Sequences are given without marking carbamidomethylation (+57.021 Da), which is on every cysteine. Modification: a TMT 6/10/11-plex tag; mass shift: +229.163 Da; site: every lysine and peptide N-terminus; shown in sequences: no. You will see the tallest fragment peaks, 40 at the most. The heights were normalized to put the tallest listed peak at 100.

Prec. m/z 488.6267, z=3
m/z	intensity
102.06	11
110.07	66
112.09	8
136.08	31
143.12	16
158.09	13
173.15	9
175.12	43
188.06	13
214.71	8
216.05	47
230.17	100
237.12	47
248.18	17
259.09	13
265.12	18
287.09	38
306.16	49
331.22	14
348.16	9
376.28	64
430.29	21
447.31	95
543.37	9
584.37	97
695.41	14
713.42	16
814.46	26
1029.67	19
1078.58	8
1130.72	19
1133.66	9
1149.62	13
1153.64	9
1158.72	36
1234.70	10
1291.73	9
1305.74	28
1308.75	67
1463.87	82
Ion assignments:
230.17	whole tag
1463.87	parent
306.16	y2
175.12	y1
1158.72	b6
430.29	b2
1029.67	b5
1130.72	a6
331.22	b1
158.09	y1-NH3
102.06	Imm-E
543.37	b3
1133.66	y7
112.09	Imm-R-NH3
ID: TVLEKEMR
Match confidence: almost certain
Monoisotopic mass: 1462.8583 Da
Precursor mass error: -0.0 ppm
Intensity explained: 35%
Backbone bonds with an ion: 6 of 7
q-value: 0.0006
Protein: GTP-binding protein 4 (GTPBP4, Q9BZE4)

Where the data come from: The sample under study is from Homo sapiens. The sample: strain: iPSC line with NKX2-1 GFP and SFTPC tdTomato reporters; material: iPSC-derived alveolar epithelial type 2 cells; genotype: doxycycline-inducible KRAS G12D in AAVS1; extract: whole proteome; tmt mix: doxycycline vs vehicle. Proteins were digested with trypsin. Spectrometer: Q Exactive HF-X. Where isotope peaks gave a fragment's charge, it was converted to its singly charged m/z.